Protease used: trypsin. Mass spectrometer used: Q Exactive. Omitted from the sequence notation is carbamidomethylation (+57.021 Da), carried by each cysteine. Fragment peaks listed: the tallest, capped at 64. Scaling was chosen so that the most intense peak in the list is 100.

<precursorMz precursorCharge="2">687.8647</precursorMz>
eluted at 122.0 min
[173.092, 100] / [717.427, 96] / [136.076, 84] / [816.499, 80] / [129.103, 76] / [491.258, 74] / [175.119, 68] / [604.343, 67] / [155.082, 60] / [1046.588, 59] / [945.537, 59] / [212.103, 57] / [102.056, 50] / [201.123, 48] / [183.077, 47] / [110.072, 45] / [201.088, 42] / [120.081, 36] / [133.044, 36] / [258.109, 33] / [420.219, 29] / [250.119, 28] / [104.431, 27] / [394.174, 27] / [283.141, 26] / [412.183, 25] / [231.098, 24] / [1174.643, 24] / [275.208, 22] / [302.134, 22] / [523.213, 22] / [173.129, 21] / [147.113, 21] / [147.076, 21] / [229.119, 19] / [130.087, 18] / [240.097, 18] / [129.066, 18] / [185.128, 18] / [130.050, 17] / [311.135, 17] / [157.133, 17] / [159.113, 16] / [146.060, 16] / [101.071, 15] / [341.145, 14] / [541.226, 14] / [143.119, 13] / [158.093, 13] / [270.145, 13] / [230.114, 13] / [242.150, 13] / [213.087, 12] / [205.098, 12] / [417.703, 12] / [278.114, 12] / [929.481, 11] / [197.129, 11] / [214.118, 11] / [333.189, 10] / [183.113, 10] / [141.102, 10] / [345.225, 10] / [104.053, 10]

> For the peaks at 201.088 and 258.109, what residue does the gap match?
The gap comes to 57.021. The residue that fits is glycine (G), residue mass 57.021.

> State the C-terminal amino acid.
Arginine (R)

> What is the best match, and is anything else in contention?
EAGATEVLIASSAR 99%

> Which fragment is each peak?
a2 (173.092); y7 (717.427); y8 (816.499); y5 (491.258); y1 (175.119); y6 (604.343); y10 (1046.588); y9 (945.537); a1 (102.056); internal-EV-CO (201.123); b2-H2O (183.077); b2 (201.088); b3 (258.109); y4 (420.219); b5-H2O (412.183); internal-TE (231.098); y12 (1174.643); internal-ATE (302.134); internal-EV (229.119); b3-H2O (240.097); internal-AG (129.066); internal-IA (185.128); b4-H2O (311.135); internal-IA-CO (157.133); internal-AG-CO (101.071); b6-H2O (541.226); y1-NH3 (158.093); a3 (230.114); internal-TE-H2O (213.087); y3 (333.189)